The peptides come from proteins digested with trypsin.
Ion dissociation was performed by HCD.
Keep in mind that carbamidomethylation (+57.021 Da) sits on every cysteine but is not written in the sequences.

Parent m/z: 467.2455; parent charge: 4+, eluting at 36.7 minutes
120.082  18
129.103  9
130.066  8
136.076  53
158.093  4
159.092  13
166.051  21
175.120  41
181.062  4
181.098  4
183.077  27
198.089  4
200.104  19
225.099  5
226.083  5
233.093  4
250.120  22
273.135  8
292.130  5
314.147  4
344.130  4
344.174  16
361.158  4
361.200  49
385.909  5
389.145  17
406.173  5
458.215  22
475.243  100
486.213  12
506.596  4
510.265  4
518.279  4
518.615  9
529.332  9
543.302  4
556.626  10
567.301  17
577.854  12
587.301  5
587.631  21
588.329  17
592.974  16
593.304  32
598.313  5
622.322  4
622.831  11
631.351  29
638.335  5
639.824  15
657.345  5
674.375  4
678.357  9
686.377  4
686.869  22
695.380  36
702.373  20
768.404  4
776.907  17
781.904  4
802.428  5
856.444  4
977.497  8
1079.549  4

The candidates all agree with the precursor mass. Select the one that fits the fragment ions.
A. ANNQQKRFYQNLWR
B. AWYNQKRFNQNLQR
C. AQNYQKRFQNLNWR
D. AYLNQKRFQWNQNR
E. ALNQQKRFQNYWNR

AQNYQKRFQNLNWR, option C. Match counts for b and y ions: 4 for A, 1 for B, 14 for C, 1 for D and 2 for E.

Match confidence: 99%
Peaks accounted for: 175.120 [y1], 361.200 [y2], 475.243 [y3], 588.329 [y4], 702.373 [y5], 977.497 [y7], 567.301 [y8(2+)], 631.351 [y9(2+)], 695.380 [y10(2+)], 776.907 [y11(2+)], 518.279 [y11(3+)], 200.104 [b2], 314.147 [b3], 639.824 [b10(2+)], 158.093 [y1-17], 344.174 [y2-17], 458.215 [y3-17], 686.869 [y10-17(2+)], 768.404 [y11-17(2+)], 183.077 [b2-17], 292.130 [YQ internal], 406.173 [QNY internal], 120.082 [F immonium], 136.076 [Y immonium], 159.092 [W immonium]